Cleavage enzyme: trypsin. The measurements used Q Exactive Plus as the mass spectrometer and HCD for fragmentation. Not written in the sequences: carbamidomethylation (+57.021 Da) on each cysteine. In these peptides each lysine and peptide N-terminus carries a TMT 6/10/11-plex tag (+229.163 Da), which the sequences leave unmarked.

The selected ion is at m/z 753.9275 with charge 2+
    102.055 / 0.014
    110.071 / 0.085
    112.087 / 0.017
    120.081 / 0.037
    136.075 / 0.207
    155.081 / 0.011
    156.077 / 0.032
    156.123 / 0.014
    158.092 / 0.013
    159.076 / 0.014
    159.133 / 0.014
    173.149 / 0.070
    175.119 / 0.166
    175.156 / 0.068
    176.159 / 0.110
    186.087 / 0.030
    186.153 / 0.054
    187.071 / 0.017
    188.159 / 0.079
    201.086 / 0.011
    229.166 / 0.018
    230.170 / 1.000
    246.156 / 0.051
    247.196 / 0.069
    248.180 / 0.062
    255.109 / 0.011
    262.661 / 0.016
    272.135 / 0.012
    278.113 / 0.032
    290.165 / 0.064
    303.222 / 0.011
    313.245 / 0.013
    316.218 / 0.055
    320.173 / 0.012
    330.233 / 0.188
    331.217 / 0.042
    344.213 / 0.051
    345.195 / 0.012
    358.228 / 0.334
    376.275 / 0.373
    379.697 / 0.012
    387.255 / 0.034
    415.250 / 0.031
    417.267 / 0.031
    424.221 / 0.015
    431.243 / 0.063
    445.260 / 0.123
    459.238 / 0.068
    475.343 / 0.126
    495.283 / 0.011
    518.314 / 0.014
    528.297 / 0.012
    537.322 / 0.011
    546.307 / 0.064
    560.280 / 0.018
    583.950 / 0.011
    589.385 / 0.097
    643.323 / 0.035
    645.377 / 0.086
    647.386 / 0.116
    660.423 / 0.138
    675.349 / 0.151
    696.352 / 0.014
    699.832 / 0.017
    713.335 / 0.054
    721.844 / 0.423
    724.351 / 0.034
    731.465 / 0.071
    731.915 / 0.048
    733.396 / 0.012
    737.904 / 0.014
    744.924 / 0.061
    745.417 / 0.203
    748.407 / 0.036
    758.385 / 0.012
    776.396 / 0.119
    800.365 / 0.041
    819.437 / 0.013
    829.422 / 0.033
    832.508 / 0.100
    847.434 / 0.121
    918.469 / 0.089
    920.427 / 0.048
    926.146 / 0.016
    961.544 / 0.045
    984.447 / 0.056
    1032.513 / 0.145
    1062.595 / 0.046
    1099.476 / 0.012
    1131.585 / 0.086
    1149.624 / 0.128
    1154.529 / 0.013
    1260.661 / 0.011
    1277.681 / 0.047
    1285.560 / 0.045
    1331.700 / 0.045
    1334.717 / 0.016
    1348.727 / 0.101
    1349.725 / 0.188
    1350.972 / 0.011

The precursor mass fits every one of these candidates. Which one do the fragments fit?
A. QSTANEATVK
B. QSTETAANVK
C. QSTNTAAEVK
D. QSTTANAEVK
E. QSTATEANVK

Selected: B, QSTETAANVK. Matched b and y fragment ions: 10 for A, 18 for B, 10 for C, 10 for D and 14 for E.

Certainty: 99%
Labelled peaks: y1 at 376.28, y2 at 475.34, y3 at 589.39, y4 at 660.42, y5 at 731.47, y6 at 832.51, y7 at 961.54, y8 at 1062.60, y9 at 1149.62, b1 at 358.23, b2 at 445.26, b3 at 546.31, b4 at 675.35, b5 at 776.40, b6 at 847.43, b7 at 918.47, b8 at 1032.51, b9 at 1131.59, b3-H2O at 528.30, b5-H2O at 758.39, b6-H2O at 829.42, a1 at 330.23, a2 at 417.27, a3 at 518.31, a5 at 748.41, a6 at 819.44, prec-H2O^2+ at 744.92, prec-NH3^2+ at 745.42, E immonium at 102.06, whole tag at 230.17